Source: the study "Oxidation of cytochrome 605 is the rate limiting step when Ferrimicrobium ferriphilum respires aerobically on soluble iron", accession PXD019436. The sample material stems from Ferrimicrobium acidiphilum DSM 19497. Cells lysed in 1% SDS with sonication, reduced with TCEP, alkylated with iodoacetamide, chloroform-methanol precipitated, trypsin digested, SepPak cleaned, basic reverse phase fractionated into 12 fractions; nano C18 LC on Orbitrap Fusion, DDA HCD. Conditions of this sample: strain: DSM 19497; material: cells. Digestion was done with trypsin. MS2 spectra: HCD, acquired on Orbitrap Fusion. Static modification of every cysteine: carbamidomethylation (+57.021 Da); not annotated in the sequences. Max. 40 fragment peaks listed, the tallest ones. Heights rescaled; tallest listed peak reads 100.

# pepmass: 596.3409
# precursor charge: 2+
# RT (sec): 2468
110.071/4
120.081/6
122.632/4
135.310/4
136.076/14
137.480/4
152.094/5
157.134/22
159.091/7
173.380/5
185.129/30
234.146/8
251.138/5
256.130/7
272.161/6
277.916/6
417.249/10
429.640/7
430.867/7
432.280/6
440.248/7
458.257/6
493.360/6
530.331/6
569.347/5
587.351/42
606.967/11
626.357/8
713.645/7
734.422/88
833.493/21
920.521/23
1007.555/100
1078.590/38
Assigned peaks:
| m/z | ion |
|---|---|
| 120.08 | Imm-F |
| 157.13 | a2 |
| 185.13 | b2 |
| 272.16 | b3 |
| 417.25 | y3 |
| 440.25 | b5-H2O |
| 458.26 | b5 |
| 530.33 | y4 |
| 587.35 | y5 |
| 734.42 | y6 |
| 833.49 | y7 |
| 920.52 | y8 |
| 1007.56 | y9 |
| 1078.59 | y10 |
Call: IASSVFGLLER
Estimated confidence: high
Other candidates: nothing close
Precursor error: +1.1 ppm
Share of listed intensity explained: 76%
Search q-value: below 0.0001
From protein: Bifunctional protein GlmU (glmU1, A0A0D8FW64)
Measured neutral mass: 1190.667 Da